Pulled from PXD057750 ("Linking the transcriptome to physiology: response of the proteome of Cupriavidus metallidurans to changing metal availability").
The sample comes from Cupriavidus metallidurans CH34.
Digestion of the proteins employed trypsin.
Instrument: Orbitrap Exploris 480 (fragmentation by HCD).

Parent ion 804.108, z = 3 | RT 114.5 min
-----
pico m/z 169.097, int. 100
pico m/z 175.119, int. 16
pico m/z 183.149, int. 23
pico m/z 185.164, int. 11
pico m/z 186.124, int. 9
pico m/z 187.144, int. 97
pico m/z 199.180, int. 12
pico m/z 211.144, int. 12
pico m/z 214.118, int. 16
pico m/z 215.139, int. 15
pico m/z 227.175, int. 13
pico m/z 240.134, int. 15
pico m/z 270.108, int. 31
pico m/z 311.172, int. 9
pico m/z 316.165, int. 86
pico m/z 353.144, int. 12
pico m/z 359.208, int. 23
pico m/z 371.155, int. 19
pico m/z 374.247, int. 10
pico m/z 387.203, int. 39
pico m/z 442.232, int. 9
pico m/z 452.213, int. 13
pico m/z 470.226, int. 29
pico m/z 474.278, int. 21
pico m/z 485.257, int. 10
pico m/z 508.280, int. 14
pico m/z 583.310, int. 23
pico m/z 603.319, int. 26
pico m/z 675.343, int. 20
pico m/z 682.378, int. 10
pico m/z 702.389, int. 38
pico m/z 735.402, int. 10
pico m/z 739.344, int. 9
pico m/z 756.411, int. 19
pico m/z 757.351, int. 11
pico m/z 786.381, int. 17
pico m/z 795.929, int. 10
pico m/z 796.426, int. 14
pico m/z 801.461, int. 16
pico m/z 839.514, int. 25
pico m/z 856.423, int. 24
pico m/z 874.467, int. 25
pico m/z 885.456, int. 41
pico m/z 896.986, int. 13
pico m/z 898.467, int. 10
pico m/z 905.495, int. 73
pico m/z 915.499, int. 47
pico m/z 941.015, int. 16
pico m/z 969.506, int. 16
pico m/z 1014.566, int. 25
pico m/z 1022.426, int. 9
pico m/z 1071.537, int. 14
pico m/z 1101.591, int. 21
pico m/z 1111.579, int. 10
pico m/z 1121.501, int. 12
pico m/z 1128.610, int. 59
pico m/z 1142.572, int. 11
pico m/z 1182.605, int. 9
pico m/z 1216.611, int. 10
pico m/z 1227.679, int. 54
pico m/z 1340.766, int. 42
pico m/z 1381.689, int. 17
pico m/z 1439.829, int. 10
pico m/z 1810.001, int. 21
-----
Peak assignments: a_2 (187.144) | b_2 (215.139) | internal PGD (270.108) | internal PAF (316.165) | internal PGDT (371.155) | internal PAFA (387.203) | internal NVVE (442.232) | internal PGDTV (470.226) | y_4 (474.278) | internal PGDTVI (583.310) | y_5 (603.319) | y_6 (702.389) | y_7 (801.461) | y_17-NH3²⁺ (896.986) | y_8-NH3 (898.467) | y_17²⁺ (905.495) | y_8 (915.499) | y_18²⁺ (941.015) | y_9 (1014.566) | y_10-NH3 (1111.579) | y_10 (1128.610) | y_11 (1227.679) | y_12 (1340.766) | y_13 (1439.829) | y_17 (1810.001)
Peptide: TIPAFAPGDTVIVNVNVVEGNRK
Posterior probability: 0.99
Mods: none | Chemical formula: C107H176N30O33 | Share of listed intensity explained: 55% | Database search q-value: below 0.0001 | Source protein: Large ribosomal subunit protein bL19 (rplS, Q1LQD9) | Residues: 20-42 | Protein's organism: Cupriavidus metallidurans | Order taken from the database: T1-I2, P3-F5, P7-T10, G20-K23